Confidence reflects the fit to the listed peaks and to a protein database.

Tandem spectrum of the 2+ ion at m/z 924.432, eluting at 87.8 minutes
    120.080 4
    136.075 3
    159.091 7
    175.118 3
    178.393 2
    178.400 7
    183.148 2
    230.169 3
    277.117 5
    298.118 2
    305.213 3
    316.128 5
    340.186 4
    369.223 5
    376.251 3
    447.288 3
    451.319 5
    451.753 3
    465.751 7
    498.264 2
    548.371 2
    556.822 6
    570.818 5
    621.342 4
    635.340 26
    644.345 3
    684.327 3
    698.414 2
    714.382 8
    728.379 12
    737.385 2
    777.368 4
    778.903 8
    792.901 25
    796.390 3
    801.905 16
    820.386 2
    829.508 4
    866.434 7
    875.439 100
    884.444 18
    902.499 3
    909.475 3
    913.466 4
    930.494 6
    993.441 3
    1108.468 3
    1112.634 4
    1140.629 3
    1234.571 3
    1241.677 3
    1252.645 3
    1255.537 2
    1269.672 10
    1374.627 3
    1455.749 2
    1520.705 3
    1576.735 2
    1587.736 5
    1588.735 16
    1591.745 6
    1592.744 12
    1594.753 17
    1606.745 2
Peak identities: 820.386 y6, 1234.571 y9 +REE, 376.251 b1 +[+304.2071]-A, 447.288 b2 +A, 684.327 b9^2+, 777.368 b10^2+ +W, 277.117 y2-H2O, 1374.627 y11-H3PO4, 930.494 b6-H3PO4, 465.751 b6-H3PO4^2+, 1140.629 b8-H3PO4, 570.818 b8-H3PO4^2+, 1269.672 b9-H3PO4, 635.340 b9-H3PO4^2+, 1455.749 b10-H3PO4, 728.379 b10-H3PO4^2+, 792.901 b11-H3PO4^2+, 875.439 precursor-H3PO4^2+, 298.118 int(EW-H2O), 316.128 int(EW), 340.186 int(EPI), 120.080 F immonium, 159.091 W immonium, 305.213 cleaved tag
Match: [+304.2071]-AAS[+79.9663]REEPIEWEF
Assignment confidence: 99%
Other candidates: none
Modifications: a TMTpro tag on the N-terminus and phosphorylation on S3
Elemental formula: C74[13C]7H120N17[15N]2O28P
Calculated monoisotopic mass: 1846.8463 Da
Explained intensity: 54%
Cleavages seen: 6 of 11
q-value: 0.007
From protein: Homeobox protein cut-like 1 (CUX1, P39880)
Location: 1494-1505
Species: Homo sapiens
Neutral mass: 1846.849 Da
Residues whose order the peaks leave open: R4-E6, P7-E9, E11-F12

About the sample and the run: Source species: Homo sapiens. The sample: extract: phosphopeptide enrichment (Fe-NTA). Digest: trypsin. The fragmentation method was HCD, and the measurements were made on Orbitrap Fusion Lumos.